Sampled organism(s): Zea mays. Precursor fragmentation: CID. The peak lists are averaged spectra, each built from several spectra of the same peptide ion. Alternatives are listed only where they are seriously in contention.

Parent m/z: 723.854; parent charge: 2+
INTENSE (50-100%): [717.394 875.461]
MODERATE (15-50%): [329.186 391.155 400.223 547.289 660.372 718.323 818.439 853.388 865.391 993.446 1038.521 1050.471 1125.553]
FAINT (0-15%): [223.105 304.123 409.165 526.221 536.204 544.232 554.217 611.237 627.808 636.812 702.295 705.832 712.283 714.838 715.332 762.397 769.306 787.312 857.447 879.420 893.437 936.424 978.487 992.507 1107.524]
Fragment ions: 304.123 (b3-H2O) | 329.186 (y3) | 391.155 (b4-H2O) | 400.223 (y4) | 409.165 (b4) | 547.289 (y5) | 554.217 (b5-H2O) | 611.237 (b6-H2O) | 627.808 (y12-H2O++) | 636.812 (y12++) | 660.372 (y6) | 712.283 (b7-H2O) | 714.838 (prec-H2O++) | 715.332 (prec-NH3++) | 717.394 (y7) | 769.306 (b8-H2O) | 787.312 (b8) | 818.439 (y8) | 857.447 (y9-H2O) | 875.461 (y9) | 1038.521 (y10) | 1125.553 (y11)
Interpretation: SSFSYGTGIFAPGR
Probability: 0.99
Also possible: none in contention
Modified residues: none
Chemical formula: C66H95N17O20
Order not shown by the fragments: P12-R14